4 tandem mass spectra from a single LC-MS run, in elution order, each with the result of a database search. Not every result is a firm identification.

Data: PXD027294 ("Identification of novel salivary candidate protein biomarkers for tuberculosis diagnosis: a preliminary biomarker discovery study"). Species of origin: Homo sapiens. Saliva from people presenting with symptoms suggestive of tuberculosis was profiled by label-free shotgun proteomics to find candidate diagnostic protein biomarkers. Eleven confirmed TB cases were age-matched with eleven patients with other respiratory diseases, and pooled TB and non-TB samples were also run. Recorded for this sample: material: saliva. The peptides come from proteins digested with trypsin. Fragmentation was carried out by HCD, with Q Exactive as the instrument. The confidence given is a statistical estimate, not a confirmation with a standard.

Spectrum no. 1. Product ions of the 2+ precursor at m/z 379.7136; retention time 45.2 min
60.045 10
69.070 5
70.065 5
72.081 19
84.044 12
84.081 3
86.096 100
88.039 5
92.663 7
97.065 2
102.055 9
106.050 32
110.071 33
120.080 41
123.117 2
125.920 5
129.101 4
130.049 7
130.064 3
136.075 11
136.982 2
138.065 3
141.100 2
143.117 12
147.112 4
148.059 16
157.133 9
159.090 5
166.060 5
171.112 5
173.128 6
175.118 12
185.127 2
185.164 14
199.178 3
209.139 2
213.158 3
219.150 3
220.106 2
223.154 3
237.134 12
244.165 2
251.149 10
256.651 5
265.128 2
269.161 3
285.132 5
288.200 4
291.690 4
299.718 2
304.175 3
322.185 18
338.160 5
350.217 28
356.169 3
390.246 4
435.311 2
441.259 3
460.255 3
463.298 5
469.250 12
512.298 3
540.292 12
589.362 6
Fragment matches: 60.045 = immonium S; 86.096 = immonium L/I; 88.039 = y1-H2O; 106.050 = y1; 110.071 = immonium H; 120.080 = immonium F; 157.133 = a2; 185.127 = b2; 223.154 = internal LH-CO; 251.149 = internal LH; 285.132 = internal HF; 304.175 = b3-H2O; 322.185 = b3; 356.169 = internal HFA; 441.259 = a4; 469.250 = b4; 512.298 = a5; 540.292 = b5
Possible sequences:
- ALHFAIS (very likely, 90%)
Modified residues: none
Molecular formula: C36H55N9O9
Precursor mass error: +0.5 ppm
Measured neutral mass: 757.413 Da
Stretches of unproven order: A1-L2

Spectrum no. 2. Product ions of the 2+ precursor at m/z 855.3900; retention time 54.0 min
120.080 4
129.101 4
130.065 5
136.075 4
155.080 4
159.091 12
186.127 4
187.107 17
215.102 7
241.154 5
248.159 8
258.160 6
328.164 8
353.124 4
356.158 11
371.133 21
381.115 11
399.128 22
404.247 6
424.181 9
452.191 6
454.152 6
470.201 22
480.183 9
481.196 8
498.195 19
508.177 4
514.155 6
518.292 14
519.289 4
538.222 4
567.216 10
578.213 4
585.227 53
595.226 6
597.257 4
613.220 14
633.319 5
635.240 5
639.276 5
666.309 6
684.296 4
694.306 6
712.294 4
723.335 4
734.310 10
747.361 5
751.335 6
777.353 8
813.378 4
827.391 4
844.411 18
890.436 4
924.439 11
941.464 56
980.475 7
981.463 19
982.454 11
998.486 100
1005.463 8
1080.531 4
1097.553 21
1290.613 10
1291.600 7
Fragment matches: 129.101 = y1-H2O; 155.080 = internal GP; 159.091 = immonium W; 187.107 = a2; 215.102 = b2; 248.159 = y2; 399.128 = internal N[Ammonia-loss]DW; 404.247 = y4; 424.181 = internal PPND; 498.195 = internal VN[Ammonia-loss]DW; 518.292 = y5; 538.222 = internal PPNDN; 585.227 = a5; 597.257 = internal PNDNGV; 613.220 = b5; 633.319 = y6; 684.296 = a6; 712.294 = b6; 747.361 = y7; 827.391 = y8-NH3; 844.411 = y8; 924.439 = y9-NH3; 941.464 = y9; 980.475 = y10-H2O; 981.463 = y10-NH3; 998.486 = y10; 1080.531 = y11-NH3; 1097.553 = y11
Possible sequences:
- DVN[Ammonia-loss]DWVGPPNDNGVTK (likely, 70%)
Measured neutral mass: 1708.765 Da

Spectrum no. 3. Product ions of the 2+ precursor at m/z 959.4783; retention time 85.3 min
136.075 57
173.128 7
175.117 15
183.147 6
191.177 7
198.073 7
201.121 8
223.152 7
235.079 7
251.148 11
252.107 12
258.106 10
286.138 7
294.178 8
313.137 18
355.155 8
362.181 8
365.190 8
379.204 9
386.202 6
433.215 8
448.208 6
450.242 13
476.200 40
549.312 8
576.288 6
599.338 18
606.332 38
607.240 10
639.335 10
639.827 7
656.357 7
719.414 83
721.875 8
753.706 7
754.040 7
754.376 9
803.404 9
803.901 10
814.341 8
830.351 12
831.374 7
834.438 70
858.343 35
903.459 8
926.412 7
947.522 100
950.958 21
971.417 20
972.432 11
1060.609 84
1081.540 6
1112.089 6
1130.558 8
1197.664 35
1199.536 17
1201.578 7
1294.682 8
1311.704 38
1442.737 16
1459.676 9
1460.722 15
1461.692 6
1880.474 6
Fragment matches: none made
Possible sequences: not identified
Measured neutral mass: 1916.942 Da

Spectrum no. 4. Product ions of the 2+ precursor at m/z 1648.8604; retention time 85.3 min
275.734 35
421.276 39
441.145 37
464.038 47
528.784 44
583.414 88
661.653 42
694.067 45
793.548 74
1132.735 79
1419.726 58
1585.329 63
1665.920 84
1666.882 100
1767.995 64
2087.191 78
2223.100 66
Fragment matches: 583.414 = y5; 793.548 = y7; 1132.735 = y10; 1665.920 = y15
Possible sequences:
- EQYESFEIIAFATTPDGYTPELPLPLIIK picked at isotope +1 (toss-up, 60%)
Measured neutral mass: 3295.706 Da (M+1 peak)